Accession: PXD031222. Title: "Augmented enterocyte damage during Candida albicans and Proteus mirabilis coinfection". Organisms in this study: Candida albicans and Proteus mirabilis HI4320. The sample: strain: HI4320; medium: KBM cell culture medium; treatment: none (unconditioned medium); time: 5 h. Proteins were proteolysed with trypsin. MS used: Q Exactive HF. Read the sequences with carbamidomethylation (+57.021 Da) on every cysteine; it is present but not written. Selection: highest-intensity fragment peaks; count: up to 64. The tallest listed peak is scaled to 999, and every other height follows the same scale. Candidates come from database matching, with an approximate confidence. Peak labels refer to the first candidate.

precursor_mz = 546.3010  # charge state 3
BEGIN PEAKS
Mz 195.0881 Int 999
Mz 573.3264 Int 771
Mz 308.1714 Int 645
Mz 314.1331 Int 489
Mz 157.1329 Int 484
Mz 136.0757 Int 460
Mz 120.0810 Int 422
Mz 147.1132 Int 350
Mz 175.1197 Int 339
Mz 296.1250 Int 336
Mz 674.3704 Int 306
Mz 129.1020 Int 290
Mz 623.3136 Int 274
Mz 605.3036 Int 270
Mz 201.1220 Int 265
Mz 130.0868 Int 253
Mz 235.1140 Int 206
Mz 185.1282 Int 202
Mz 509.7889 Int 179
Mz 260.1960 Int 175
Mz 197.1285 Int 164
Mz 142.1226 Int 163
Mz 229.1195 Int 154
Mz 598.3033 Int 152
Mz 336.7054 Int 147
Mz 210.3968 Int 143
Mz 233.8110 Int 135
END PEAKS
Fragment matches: 147.1132 is y1; 260.1960 is y2; 573.3264 is y5; 674.3704 is y6; 195.0881 is b2; 308.1714 is b3; 623.3136 is b6; 129.1020 is y1-H2O; 130.0868 is y1-NH3; 605.3036 is b6-H2O; 201.1220 is SI internal; 229.1195 is ID internal; 296.1250 is PSE-H2O internal; 314.1331 is PSE internal
Proposed sequence: GHIIDSINLTPSEIK
How sure: 99%
Elemental formula: C72H121N19O24
Theoretical neutral mass: 1635.8832 Da
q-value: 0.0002
Protein match: Rhodanese-like protein (PMI3182, B4F138)
Location: 69-83
Precursor neutral mass: 1635.881 Da
Order not shown by the fragments: G1-H2, I4-S6, I7-L9, P11-E13